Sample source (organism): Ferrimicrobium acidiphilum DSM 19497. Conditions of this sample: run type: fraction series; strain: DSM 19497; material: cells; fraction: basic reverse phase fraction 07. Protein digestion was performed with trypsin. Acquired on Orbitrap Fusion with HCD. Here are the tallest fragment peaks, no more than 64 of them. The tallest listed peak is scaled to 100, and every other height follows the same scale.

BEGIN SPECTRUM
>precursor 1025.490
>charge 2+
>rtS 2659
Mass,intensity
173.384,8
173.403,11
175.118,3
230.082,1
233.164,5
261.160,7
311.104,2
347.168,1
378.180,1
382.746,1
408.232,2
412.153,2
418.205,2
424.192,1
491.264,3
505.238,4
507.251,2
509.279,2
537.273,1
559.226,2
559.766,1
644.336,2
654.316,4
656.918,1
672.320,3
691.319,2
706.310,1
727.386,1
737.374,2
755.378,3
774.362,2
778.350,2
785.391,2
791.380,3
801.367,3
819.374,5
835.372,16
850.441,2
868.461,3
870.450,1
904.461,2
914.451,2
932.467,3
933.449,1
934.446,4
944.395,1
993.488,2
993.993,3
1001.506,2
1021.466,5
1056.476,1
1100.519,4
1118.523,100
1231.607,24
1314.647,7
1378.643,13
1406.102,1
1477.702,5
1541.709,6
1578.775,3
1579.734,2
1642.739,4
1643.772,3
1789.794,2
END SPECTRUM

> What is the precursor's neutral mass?
Result 2048.965 Da; calc: (m/z − 1.00728) × 2.

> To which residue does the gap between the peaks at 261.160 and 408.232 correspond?
The residue matching the gap of 147.072 is phenylalanine (F), residue mass 147.068.

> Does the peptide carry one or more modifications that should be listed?
Yes. Modification list: oxidation on M6.

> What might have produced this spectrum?
LFFTYM(+15.99)LPSVGSWSAGDR
Estimated confidence: very high, 99%

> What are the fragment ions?
1118.523 y11
1231.607 y12
835.372 y8
1378.643 y13
1314.647 y13-CH4SO
261.160 b2
1541.709 y14
819.374 b6
1021.466 y10
1477.702 y14-CH4SO
233.164 a2
1100.519 y11-H2O
934.446 y9
505.238 y5
491.264 b4-H2O
755.378 b6-CH4SO
993.993 p-CH4SO++ M+1
175.118 y1
932.467 b7
868.461 b7-CH4SO
801.367 b6-H2O
791.380 a6
412.153 internal TYM(+15.99)
311.104 internal YM(+15.99)
778.350 y7
408.232 b3
691.319 y6
904.461 a7
418.205 y4
914.451 b7-H2O
559.226 internal FTYM(+15.99)
509.279 b4
993.488 p-CH4SO++
347.168 y3
424.192 internal YM(+15.99)L
559.766 y11++

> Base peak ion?
m/z 1118.523 = y11; the last 11 residues (PSVGSWSAGDR), charge 1+.

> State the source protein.
Septum formation-related domain-containing protein (FEAC_27440, A0A0D8FRB0), residues 123 to 140.